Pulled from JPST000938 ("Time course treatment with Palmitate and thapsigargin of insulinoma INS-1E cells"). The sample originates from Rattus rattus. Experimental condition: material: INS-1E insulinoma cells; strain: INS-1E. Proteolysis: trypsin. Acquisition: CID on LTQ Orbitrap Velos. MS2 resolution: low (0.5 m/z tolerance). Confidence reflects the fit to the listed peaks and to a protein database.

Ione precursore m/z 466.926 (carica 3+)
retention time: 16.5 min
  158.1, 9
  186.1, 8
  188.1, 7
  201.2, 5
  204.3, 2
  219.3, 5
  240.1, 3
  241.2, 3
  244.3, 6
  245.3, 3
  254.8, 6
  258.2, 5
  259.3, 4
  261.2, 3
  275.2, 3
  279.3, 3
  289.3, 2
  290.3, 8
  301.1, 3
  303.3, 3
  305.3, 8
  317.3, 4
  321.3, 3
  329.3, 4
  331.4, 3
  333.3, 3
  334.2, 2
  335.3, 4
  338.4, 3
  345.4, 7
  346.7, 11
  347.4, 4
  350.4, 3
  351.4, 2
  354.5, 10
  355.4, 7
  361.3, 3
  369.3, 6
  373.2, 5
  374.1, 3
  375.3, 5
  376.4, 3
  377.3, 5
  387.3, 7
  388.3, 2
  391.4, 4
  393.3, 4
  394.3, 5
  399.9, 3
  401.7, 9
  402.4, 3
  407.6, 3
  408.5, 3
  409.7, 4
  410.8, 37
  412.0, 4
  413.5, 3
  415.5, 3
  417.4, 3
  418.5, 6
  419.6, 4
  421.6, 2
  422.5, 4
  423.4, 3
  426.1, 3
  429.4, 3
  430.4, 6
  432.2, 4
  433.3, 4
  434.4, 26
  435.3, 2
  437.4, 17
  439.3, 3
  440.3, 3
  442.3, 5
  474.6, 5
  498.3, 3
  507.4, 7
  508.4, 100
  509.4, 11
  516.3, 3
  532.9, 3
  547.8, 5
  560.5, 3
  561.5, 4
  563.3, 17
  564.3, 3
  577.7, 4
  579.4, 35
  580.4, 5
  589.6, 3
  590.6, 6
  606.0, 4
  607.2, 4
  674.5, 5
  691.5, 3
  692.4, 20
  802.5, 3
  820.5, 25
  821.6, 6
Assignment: (itraq8)-EEEQAGK(itraq8) - 90%
Modifications: an iTRAQ 8-plex tag on the N-terminus and an iTRAQ 8-plex tag on K7
Chemical formula: C45[13C]14H99N15[15N]2O21
Calculated monoisotopic mass: 1397.7612 Da
Share of listed intensity explained: 49%
Bond coverage: 5 of 6
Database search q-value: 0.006
Observed mass: 1397.756 Da
Peak annotations: [(508.4, "y2"), (410.8, "b4^2"), (579.4, "y3"), (434.4, "b1"), (820.5, "b4"), (692.4, "b3"), (563.3, "b2"), (437.4, "b5-H2O^2"), (346.7, "b3^2"), (509.4, "y2 13C"), (354.5, "y4^2"), (401.7, "b4-H2O^2"), (821.6, "b4 13C"), (580.4, "y3 13C"), (564.3, "b2 13C"), (435.3, "b1 13C")]